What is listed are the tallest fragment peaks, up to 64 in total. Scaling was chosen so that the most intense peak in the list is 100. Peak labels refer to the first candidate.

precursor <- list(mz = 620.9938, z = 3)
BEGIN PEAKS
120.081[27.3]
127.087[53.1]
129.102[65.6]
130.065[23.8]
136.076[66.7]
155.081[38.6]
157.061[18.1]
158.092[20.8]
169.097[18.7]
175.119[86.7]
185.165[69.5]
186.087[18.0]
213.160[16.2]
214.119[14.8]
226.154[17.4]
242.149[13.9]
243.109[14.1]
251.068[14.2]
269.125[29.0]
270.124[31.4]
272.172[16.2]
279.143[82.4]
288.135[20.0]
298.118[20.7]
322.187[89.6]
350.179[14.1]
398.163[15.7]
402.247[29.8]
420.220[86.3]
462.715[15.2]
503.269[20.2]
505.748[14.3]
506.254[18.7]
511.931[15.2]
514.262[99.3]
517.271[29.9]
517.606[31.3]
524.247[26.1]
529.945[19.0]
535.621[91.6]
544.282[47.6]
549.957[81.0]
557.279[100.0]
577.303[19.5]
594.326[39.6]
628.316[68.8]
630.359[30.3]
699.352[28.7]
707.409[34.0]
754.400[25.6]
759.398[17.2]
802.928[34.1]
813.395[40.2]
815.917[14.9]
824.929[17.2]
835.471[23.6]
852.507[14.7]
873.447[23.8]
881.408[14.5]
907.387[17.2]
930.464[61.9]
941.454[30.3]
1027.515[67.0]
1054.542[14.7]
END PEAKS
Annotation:
- y1 +R, 175.119
- y4 +GST, 420.220
- y5 +H, 557.279
- y5++, 279.143
- y6 +A, 628.316
- y7 +A, 699.352
- y7++, 350.179
- y8 +N, 813.395
- y9 +Q, 941.454
- y10 +I, 1054.542
- y11++ +V, 577.303
- y14++ +PKE, 754.400
- y15++ +P, 802.928
- y15+++, 535.621
- y1-NH3, 158.092
- y9-NH3++, 462.715
Possible identities:
1. (+43.01)-GGVPPKEVIQNAAHGSTR (uncertain, 50%)
2. GGVPPK(+43.01)EVIQNAAHGSTR (outside chance, 35%)
3. other (outside chance, 15%)
Protein: Uncharacterized protein (PTSG_05554, F2UBJ3) | Taxon: Salpingoeca rosetta

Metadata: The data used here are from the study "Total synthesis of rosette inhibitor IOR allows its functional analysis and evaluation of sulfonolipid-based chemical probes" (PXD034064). Protease for the digest: trypsin.